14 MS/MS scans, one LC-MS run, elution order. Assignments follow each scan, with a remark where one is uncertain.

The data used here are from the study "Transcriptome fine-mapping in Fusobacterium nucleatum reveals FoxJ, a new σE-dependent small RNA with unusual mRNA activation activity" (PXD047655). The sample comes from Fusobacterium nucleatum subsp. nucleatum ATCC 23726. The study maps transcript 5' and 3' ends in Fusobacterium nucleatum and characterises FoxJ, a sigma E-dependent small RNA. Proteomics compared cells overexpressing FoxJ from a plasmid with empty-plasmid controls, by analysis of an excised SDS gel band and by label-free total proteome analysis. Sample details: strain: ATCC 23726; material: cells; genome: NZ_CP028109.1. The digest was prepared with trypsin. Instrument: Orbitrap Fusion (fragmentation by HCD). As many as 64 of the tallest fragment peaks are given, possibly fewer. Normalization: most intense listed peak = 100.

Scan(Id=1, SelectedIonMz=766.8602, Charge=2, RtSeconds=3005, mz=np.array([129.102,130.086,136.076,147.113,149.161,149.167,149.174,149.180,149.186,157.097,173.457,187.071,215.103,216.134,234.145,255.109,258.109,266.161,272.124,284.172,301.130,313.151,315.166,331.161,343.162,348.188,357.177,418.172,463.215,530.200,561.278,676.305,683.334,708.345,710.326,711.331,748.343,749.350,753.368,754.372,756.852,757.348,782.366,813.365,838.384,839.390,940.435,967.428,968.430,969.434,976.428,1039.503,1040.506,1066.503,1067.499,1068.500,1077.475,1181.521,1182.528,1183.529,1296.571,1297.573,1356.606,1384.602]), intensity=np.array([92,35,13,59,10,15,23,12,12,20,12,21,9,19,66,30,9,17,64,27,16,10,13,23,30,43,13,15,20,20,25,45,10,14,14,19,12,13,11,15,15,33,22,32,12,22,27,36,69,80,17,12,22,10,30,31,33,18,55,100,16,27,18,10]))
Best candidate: GVDALTYHN[Deamidated]NYHK
Confidence: near certain
Could also be: none
Calculated monoisotopic mass: 1531.7056 Da | Precursor mass error: +0.2 ppm | Precursor neutral mass: 1531.706 Da
Fragment ions: a2+ 129.102; y1-NH3+ 130.086; immonium Y 136.076; y1+ 147.113; b2+ 157.097; y2-H2O+ 266.161; b3+ 272.124; y2+ 284.172; a4+ 315.166; b4+ 343.162; int YHN[Deamidated]N 530.200; y4+ 561.278; y5+ 676.305; y6+ 813.365; y7+ 976.428; y8+ 1077.475

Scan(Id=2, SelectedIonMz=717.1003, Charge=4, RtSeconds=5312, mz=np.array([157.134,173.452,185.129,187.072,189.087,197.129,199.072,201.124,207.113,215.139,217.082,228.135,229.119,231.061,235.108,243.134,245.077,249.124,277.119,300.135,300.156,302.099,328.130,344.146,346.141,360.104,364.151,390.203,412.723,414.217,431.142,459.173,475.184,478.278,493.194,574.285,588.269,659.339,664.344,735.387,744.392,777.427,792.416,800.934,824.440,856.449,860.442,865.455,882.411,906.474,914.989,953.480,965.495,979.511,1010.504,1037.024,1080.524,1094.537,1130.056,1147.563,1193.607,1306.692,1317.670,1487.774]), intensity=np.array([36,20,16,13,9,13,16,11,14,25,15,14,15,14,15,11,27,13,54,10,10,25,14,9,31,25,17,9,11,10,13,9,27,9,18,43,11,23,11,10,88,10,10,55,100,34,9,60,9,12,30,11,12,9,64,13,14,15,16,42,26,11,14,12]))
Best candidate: ESFEIADDEVEIGLGIHGEPGTHREK picked at isotope +1
Confidence: near certain
Could also be: none
Calculated monoisotopic mass: 2863.3624 Da | Precursor neutral mass: 2864.372 Da (M+1 peak)
Fragment ions: int IA-CO 157.134; int IA 185.129; int AD 187.072; a2+ 189.087; b2-H2O+ 199.072; int EV-CO 201.124; int SF-CO 207.113; b2+ 217.082; int GLG 228.135; int EV 229.119; int DD 231.061; int SF 235.108; y6+++ 243.134; int DE 245.077; int FE-CO 249.124; int FE 277.119; int IAD 300.156; int ADD 302.099; int DEV 344.146; b3-H2O+ 346.141; int DDE 360.104; b3+ 364.151; int FEI 390.203; y7++ 412.723; int ADDE 431.142; int DDEV 459.173; b4-H2O+ 475.184; b4+ 493.194; y10++ 574.285; b5-H2O+ 588.269; y12++ 659.339; y14-H2O++ 735.387; y14++ 744.392; y15-NH3++ 792.416; y15++ 800.934; y7+ 824.440; y16-H2O++ 856.449; y16++ 865.455; y17-NH3++ 906.474; y17++ 914.989; y8+ 953.480; y18++ 979.511; y9+ 1010.504; y19++ 1037.024; y20++ 1094.537; y21++ 1130.056; y10+ 1147.563; y12+ 1317.670; y14+ 1487.774

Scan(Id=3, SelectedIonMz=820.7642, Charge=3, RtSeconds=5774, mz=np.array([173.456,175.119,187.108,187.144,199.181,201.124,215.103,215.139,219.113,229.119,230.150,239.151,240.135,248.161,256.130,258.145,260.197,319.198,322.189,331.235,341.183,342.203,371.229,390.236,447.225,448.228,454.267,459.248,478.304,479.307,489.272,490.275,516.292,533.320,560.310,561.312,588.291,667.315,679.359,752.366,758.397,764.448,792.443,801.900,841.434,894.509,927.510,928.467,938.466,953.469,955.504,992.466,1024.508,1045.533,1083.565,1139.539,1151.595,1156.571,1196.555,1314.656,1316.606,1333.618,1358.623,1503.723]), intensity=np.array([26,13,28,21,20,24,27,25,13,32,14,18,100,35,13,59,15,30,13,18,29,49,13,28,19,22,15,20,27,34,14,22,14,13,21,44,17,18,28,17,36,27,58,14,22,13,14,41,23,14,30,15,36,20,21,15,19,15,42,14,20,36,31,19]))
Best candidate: GSIITLSSVVGLHGN[Deamidated]AGQTNYAATK
Confidence: near certain
Could also be: none
Calculated monoisotopic mass: 2459.2656 Da | Precursor mass error: +2.1 ppm | Precursor neutral mass: 2459.271 Da
Fragment ions: y4-NH3++ 187.108; a3+ 230.150; b3-H2O+ 240.135; y2+ 248.161; b3+ 258.145; y3+ 319.198; b4+ 371.229; y4+ 390.236; b5-H2O+ 454.267; y13++ 667.315; y15++ 752.366; y16++ 801.900; y19++ 938.466; y9+ 953.469; y10+ 1024.508; y21++ 1045.533; y11+ 1139.539; y12+ 1196.555; y13+ 1333.618; y15+ 1503.723

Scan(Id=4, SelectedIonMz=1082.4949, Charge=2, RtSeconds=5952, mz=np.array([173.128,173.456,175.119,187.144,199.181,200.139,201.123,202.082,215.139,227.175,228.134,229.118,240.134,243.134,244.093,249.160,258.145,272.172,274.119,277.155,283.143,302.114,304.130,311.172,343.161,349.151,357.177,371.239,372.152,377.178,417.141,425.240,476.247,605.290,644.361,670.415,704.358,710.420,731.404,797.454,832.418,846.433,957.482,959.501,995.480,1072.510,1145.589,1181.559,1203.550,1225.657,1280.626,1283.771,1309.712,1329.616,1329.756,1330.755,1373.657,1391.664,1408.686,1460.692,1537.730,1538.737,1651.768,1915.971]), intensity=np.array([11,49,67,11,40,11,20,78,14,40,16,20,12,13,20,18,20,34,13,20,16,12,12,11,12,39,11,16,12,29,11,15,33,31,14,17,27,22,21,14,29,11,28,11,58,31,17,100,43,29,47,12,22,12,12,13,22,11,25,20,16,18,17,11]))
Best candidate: SNFYNEQVWYQVEVSDR picked at isotope +1
Confidence: near certain
Could also be: none
Calculated monoisotopic mass: 2161.9705 Da | Precursor neutral mass: 2162.975 Da (M+1 peak)
Fragment ions: y1+ 175.119; int QV-CO 200.139; int VE-CO 201.123; b2+ 202.082; int QV 228.134; int VE 229.118; int NE 244.093; b3+ 349.151; int EQV 357.177; int NEQ 372.152; y3+ 377.178; y4+ 476.247; y5+ 605.290; y6+ 704.358; y7+ 832.418; y8+ 995.480; y9+ 1181.559; y10+ 1280.626; y11-NH3+ 1391.664; y11+ 1408.686; y12+ 1537.730; y12+ 13C 1538.737; y13+ 1651.768

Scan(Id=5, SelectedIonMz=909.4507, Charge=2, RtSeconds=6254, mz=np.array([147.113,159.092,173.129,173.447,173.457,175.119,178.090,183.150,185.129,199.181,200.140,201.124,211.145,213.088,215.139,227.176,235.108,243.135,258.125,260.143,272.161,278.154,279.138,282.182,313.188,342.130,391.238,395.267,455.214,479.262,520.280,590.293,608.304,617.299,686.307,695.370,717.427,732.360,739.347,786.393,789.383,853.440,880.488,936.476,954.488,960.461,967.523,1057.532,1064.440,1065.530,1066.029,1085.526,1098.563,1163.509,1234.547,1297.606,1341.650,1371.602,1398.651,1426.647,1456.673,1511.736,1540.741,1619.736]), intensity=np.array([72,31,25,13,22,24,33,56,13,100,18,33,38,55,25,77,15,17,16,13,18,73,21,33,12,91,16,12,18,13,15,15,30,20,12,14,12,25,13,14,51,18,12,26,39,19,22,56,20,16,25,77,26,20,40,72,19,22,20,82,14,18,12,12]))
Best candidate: RMLFFSATMPDEIMK picked at isotope +1
Confidence: near certain
Could also be: none
Calculated monoisotopic mass: 1815.8722 Da | Precursor neutral mass: 1816.887 Da (M+1 peak)
Fragment ions: y1+ 147.113; y2-H2O+ 260.143; y2+ 278.154; int PDE 342.130; y3+ 391.238; int PDEI 455.214; y4+ 520.280; y5-H2O+ 617.299; b5+ 695.370; y6+ 732.360; b7+ 853.440; b8-H2O+ 936.476; b8+ 954.488; a9+ 1057.532; b9+ 1085.526; b11+ 1297.606; y12-H2O+ 1398.651; b12+ 1426.647; y13-H2O+ 1511.736

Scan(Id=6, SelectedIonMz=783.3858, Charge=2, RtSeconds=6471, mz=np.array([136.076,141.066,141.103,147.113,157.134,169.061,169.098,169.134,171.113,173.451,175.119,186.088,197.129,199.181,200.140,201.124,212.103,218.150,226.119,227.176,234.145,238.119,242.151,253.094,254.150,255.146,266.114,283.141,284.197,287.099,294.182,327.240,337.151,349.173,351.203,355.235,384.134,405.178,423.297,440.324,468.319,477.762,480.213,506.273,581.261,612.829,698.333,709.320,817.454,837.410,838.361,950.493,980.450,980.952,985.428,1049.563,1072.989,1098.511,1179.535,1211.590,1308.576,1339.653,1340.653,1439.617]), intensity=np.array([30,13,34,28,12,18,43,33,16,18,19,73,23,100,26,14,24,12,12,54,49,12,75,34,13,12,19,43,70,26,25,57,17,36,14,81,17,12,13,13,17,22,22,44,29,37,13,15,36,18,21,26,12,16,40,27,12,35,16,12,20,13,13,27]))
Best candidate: DNGEVVIIDEFTGR picked at isotope +2
Confidence: toss-up
Could also be: DN[Deamidated]GEVVIIDEFTGR picked at isotope +1 (long shot)
Deamidation and a 13C precursor both add about 1 Da.
Precursor neutral mass: 1564.757 Da (M+2 peak)
Fragment ions (top candidate): y1+ 175.119; b3+ 287.099; y7+ 837.410; y8+ 950.493; y9+ 1049.563

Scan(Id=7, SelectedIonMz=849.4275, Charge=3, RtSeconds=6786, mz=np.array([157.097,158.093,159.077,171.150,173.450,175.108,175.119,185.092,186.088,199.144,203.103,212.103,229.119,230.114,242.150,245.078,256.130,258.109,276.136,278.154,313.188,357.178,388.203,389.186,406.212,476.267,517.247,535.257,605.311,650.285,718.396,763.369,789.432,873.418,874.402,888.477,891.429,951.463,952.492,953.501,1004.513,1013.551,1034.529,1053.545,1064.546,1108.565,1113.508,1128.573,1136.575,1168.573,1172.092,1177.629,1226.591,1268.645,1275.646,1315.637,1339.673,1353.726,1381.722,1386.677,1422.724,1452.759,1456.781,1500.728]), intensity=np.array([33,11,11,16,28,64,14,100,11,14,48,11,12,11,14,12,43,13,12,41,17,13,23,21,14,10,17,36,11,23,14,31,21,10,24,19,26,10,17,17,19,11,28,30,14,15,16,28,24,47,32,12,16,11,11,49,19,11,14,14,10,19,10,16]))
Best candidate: TTAGFYEYRPEILIQLDEQMK picked at isotope +1
Confidence: near certain
Could also be: none
Calculated monoisotopic mass: 2544.2570 Da | Precursor neutral mass: 2545.261 Da (M+1 peak)
Fragment ions: a2+ 175.108; b2-H2O+ 185.092; b2+ 203.103; int TAG-H2O 212.103; int LD 229.119; int TAG 230.114; int IQ 242.150; int DE 245.078; b3-H2O+ 256.130; int EQ 258.109; int AGF 276.136; y2+ 278.154; int QLD 357.178; y3-H2O+ 388.203; y3-NH3+ 389.186; y3+ 406.212; y4-H2O+ 517.247; y4+ 535.257; y5+ 650.285; y6+ 763.369; y7-H2O+ 873.418; y7-NH3+ 874.402; y14++ 888.477; y7+ 891.429; y8+ 1004.513; y16++ 1034.529; y18++ 1136.575; y19++ 1172.092; y12+ 1456.781

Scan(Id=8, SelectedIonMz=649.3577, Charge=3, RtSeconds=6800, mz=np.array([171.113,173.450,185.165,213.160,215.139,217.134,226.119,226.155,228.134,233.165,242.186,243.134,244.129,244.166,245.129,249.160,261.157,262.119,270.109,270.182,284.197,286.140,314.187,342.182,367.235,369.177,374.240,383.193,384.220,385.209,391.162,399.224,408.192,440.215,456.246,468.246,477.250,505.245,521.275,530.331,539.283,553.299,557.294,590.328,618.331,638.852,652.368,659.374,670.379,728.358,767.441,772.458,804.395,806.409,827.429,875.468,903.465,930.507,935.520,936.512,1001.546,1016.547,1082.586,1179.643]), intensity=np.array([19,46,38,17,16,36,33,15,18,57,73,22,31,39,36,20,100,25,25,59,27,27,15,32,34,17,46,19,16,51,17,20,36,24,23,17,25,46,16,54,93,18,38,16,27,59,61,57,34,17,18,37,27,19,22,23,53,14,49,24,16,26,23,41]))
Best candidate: [Acetyl]-KVDATIPPFYIEGVINK
Confidence: very likely
Could also be: none
Calculated monoisotopic mass: 1945.0561 Da | Precursor mass error: -2.5 ppm | Precursor neutral mass: 1945.051 Da
Fragment ions: b1+ 171.113; int VI-CO 185.165; int VI 213.160; int TI 215.139; int PF-CO 217.134; int IN 228.134; a2+ 242.186; int IE 243.134; y2-NH3+ 244.129; int PF 245.129; y2+ 261.157; b2+ 270.182; int VDA 286.140; int PPF 342.182; y3+ 374.240; b7++ 384.220; b3+ 385.209; int IEGV 399.224; int PFY 408.192; b4+ 456.246; int PPFY 505.245; int PFYI 521.275; y5+ 530.331; b5-H2O+ 539.283; b5+ 557.294; y10++ 590.328; int PPFYI 618.331; y11++ 638.852; b6-H2O+ 652.368; y6+ 659.374; b6+ 670.379; y7+ 772.458; y8+ 935.520; y9+ 1082.586; y10+ 1179.643

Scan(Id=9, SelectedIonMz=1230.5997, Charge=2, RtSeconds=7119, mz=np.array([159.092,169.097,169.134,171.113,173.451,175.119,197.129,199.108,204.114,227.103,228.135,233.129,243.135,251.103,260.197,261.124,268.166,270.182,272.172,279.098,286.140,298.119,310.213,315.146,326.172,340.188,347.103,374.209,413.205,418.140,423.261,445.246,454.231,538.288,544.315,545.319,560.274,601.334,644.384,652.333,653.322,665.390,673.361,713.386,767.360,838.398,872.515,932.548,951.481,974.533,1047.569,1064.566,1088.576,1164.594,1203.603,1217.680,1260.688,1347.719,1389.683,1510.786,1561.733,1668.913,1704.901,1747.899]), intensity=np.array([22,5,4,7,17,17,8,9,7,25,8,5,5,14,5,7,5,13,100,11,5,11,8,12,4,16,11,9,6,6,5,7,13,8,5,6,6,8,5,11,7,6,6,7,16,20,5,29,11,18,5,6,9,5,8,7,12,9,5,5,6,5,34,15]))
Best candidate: DYAPELNFYSPVIIAN[Deamidated]NDYLK
Confidence: likely
Could also be: DYAPELNFYSPVIIANN[Deamidated]DYLK (long shot)
The site of the modification is ambiguous.
Precursor neutral mass: 2459.185 Da
Fragment ions (top candidate): a2+ 251.103; y2+ 260.197; b2+ 279.098; y3+ 423.261; y4+ 538.288; y5+ 652.333; y6+ 767.360; y7+ 838.398; y8+ 951.481; y9+ 1064.566; y11+ 1260.688; y12+ 1347.719; y13+ 1510.786

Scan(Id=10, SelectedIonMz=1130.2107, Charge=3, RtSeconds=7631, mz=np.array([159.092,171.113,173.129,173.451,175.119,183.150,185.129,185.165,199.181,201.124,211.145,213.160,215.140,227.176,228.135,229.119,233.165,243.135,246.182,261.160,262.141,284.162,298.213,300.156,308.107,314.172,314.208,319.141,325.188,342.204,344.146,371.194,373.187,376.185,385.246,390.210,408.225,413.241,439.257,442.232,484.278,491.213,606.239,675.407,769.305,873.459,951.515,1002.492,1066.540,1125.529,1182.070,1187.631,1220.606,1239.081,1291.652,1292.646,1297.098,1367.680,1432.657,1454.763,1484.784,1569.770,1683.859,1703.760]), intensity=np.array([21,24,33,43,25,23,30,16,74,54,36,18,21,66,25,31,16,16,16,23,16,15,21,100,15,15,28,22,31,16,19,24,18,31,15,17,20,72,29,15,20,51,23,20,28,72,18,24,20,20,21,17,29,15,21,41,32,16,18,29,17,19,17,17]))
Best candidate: LLADLAAEN[Deamidated]DLFVIADEPYREFIYDDNDK
Confidence: long shot
Could also be: none
Precursor neutral mass: 3387.610 Da
Fragment ions: a2+ 199.181; b2+ 227.176; y2+ 262.141; b3+ 298.213; int LAD 300.156; int N[Deamidated]DL 344.146; int ADLA 371.194; y3+ 376.185; a4+ 385.246; b4+ 413.241; y4+ 491.213; y5+ 606.239; y6+ 769.305; y20++ 1239.081; y13+ 1703.760

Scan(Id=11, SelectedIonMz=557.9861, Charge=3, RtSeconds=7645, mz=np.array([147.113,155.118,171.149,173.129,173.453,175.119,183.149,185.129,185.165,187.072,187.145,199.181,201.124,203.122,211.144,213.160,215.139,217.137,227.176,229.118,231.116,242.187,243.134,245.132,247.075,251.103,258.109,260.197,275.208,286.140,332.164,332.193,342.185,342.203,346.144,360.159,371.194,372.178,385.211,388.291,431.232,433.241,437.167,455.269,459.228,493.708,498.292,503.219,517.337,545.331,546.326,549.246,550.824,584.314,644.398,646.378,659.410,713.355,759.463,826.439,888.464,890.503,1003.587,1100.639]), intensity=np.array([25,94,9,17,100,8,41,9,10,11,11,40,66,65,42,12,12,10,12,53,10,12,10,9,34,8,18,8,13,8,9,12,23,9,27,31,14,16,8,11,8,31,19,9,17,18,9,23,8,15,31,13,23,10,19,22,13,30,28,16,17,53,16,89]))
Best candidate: VMDIIPIMIEEIKK
Confidence: very likely
Could also be: VMDIIPLMIEEIKK (long shot)
I/L variants: identical fragment masses.
Calculated monoisotopic mass: 1670.9351 Da | Precursor mass error: +0.8 ppm | Precursor neutral mass: 1670.936 Da
Fragment ions (top candidate): y1+ 147.113; a2+ 203.122; b2+ 231.116; y2+ 275.208; int PIM 342.185; int DII 342.203; b3+ 346.144; int MDI 360.159; int IEE 372.178; y3+ 388.291; a4+ 431.232; int IPIM 455.269; b4+ 459.228; int MIEE 503.219; y4+ 517.337; y9++ 550.824; int PIMIE 584.314; y5+ 646.378; int PIMIEE 713.355; y6+ 759.463; y7+ 890.503; y8+ 1003.587; y9+ 1100.639

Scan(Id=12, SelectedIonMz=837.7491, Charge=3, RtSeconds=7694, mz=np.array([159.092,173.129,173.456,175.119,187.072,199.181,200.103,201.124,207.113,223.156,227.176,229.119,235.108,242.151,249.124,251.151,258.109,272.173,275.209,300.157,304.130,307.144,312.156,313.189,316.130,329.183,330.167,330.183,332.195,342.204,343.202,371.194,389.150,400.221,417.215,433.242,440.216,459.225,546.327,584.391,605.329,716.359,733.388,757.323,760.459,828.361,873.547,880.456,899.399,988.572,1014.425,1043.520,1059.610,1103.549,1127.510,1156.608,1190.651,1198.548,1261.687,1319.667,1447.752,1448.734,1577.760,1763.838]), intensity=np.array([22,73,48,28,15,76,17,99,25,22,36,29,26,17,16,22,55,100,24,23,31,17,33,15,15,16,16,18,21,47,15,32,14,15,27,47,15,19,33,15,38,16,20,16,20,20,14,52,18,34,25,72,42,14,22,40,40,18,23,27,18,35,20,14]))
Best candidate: ISFSIQAWEEYLYFQSQDKK picked at isotope +1
Confidence: near certain
Could also be: none
Calculated monoisotopic mass: 2509.2165 Da | Precursor neutral mass: 2510.225 Da (M+1 peak)
Fragment ions: immonium W 159.092; a2+ 173.129; b2+ 201.124; y2+ 275.209; int IQA 313.189; int SIQ 329.183; b3-H2O+ 330.183; int SIQA 400.221; b4-H2O+ 417.215; int SQDK 459.225; y5+ 605.329; y6-NH3+ 716.359; y6+ 733.388; y7+ 880.456; y8+ 1043.520; y9+ 1156.608; y10+ 1319.667; y12+ 1577.760; y13+ 1763.838

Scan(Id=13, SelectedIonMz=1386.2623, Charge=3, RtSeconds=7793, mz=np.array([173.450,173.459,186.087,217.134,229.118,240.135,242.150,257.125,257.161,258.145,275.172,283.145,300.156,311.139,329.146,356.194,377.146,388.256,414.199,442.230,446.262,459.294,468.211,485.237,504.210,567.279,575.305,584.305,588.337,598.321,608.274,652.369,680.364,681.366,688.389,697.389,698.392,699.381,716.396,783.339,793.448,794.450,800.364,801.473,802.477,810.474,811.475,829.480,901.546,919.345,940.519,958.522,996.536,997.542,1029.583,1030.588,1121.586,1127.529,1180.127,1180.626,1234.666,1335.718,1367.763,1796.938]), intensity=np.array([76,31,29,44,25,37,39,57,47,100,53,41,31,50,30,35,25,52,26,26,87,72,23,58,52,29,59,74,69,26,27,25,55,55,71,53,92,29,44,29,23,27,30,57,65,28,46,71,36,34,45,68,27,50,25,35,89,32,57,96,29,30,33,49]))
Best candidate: YFLDNFYYDC[Carbamidomethyl]GDEEAPFGSDEGNDTLYELQEAIQK picked at isotope +1
Confidence: very likely
Could also be: none
Calculated monoisotopic mass: 4154.7528 Da | Precursor neutral mass: 4155.765 Da (M+1 peak)
Fragment ions: y2-H2O+ 257.161; y2-NH3+ 258.145; y2+ 275.172; a2+ 283.145; b2+ 311.139; int QEA 329.146; int DNF 377.146; y3+ 388.256; int LQEA 442.230; y4+ 459.294; int PFGSD 504.210; y5+ 588.337; y6+ 716.396; b6-NH3+ 783.339; b6+ 800.364; y7-H2O+ 811.475; y7+ 829.480; y8-H2O+ 940.519; y8+ 958.522; y9+ 1121.586; y20++ 1127.529; y10+ 1234.666; y11+ 1335.718

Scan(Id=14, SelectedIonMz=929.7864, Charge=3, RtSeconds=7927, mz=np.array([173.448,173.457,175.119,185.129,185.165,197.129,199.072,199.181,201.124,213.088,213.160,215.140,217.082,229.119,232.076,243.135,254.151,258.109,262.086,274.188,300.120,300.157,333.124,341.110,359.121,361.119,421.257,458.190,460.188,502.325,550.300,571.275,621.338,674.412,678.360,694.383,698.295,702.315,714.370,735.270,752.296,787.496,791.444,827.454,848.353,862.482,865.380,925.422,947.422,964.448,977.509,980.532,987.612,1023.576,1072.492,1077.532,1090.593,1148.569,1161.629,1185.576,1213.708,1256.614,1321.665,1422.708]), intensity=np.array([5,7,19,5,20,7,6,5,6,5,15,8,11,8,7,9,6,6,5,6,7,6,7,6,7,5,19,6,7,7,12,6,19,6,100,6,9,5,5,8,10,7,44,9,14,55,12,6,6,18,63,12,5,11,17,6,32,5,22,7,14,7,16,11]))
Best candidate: IVENDMYVLASETC[Carbamidomethyl]ALDAIGAEFVR picked at isotope +1
Confidence: near certain
Could also be: none
Calculated monoisotopic mass: 2785.3303 Da | Precursor neutral mass: 2786.337 Da (M+1 peak)
Fragment ions: y1+ 175.119; int LA 185.129; a2+ 185.165; int SE-H2O 199.072; int VE-CO 201.124; b2+ 213.160; int SE 217.082; int VE 229.119; int C[Carbamidomethyl]A 232.076; int GAE 258.109; int TC[Carbamidomethyl] 262.086; y2+ 274.188; int ALD 300.157; int TC[Carbamidomethyl]A 333.124; int END-H2O 341.110; int END 359.121; int NDM 361.119; y3+ 421.257; int VEND 458.190; int C[Carbamidomethyl]ALD 460.188; y4+ 550.300; b5+ 571.275; y5+ 621.338; y6+ 678.360; b6+ 702.315; y7+ 791.444; b7-NH3+ 848.353; y8+ 862.482; b7+ 865.380; b8-NH3+ 947.422; b8+ 964.448; y9+ 977.509; b9+ 1077.532; y10+ 1090.593; b10+ 1148.569; y11+ 1161.629; y12+ 1321.665; y13+ 1422.708